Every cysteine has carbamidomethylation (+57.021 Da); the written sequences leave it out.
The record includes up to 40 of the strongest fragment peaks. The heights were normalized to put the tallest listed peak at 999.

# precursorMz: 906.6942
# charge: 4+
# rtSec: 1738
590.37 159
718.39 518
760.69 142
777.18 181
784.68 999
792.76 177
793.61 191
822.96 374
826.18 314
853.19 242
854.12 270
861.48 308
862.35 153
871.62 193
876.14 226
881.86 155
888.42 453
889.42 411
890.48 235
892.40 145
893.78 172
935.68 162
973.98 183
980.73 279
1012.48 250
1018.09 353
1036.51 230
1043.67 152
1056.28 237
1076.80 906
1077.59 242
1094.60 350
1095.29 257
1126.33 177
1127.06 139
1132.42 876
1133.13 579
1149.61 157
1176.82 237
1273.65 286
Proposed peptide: TKLDDIELDDN[Deamidated]AKPANSHVALNVITDDDGTERK
ID confidence: less likely, 30%
Close rivals: TKLDDIELDDNAKPANSHVALN[Deamidated]VITDDDGTERK (less likely, 30%); TKLDDIELDDNAKPAN[Deamidated]SHVALNVITDDDGTERK (less likely, 20%); TKLDDIELDDNAKPANSHVALNVITDDDGTERK selected as M+1 (less likely, 5%)
Protein: Dye-decolorizing peroxidase (dyp, I6Y4U9) | Residues: 205-237 | Neutral mass: 3622.748 Da
Fragment annotation under the best match: 590.37 -> y5; 718.39 -> y20 3+; 784.68 -> y22 3+; 822.96 -> y23 3+; 826.18 -> b23 3+; 861.48 -> y24 3+; 892.40 -> y16 2+; 935.68 -> y17 2+ or b26 3+; 973.98 -> b27 3+; 1018.09 -> y28 3+; 1036.51 -> y9; 1043.67 -> b9; 1056.28 -> y29 3+; 1076.80 -> y20 2+; 1094.60 -> y30 3+; 1149.61 -> y10; 1273.65 -> b11

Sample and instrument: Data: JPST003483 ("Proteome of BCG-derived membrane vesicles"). The specimen is from Mycobacterium tuberculosis variant bovis BCG. Conditions of this sample: strain: BCG; material: membrane vesicles; extract: SDS-PAGE in-gel tryptic digest. The protease used was trypsin. Acquired on LTQ Orbitrap Velos Pro. MS2 resolution: low (0.5 m/z tolerance).